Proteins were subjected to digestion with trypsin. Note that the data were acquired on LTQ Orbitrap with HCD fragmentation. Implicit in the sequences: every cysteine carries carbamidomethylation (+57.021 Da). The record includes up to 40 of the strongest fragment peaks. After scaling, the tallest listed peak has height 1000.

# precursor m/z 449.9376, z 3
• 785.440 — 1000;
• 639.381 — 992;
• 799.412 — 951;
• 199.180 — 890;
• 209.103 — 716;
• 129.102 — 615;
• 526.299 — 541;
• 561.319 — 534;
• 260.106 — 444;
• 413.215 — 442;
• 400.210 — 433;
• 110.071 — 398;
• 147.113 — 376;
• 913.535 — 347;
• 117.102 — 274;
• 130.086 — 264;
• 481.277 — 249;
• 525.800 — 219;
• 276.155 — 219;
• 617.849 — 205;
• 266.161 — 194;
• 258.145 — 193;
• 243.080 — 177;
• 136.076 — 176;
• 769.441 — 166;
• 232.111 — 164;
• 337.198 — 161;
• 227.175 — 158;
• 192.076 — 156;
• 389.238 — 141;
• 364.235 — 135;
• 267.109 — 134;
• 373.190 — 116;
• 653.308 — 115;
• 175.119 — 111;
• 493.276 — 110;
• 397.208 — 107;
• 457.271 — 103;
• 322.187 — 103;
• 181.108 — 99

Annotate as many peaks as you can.
147.11 (y1 +K), 276.16 (y2 +E), 389.24 (y3 +L), 785.44 (y7), 913.54 (y8 +K), 457.27 (y8^2), 525.80 (y9^2 +H), 561.32 (y10^2 +A), 227.18 (b2 +LI), 129.10 (y1-H2O), 130.09 (y1-NH3), 258.15 (y2-H2O), 199.18 (a2), 322.19 (int(IAH)), 337.20 (int(AHK)), 397.21 (int(PEAV)), 110.07 (immonium H)

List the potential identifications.
LIAHKPEAVLEK
P(correct): 99%

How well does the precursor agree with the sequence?
Error -0.9 ppm vs. calculated m/z 449.9380.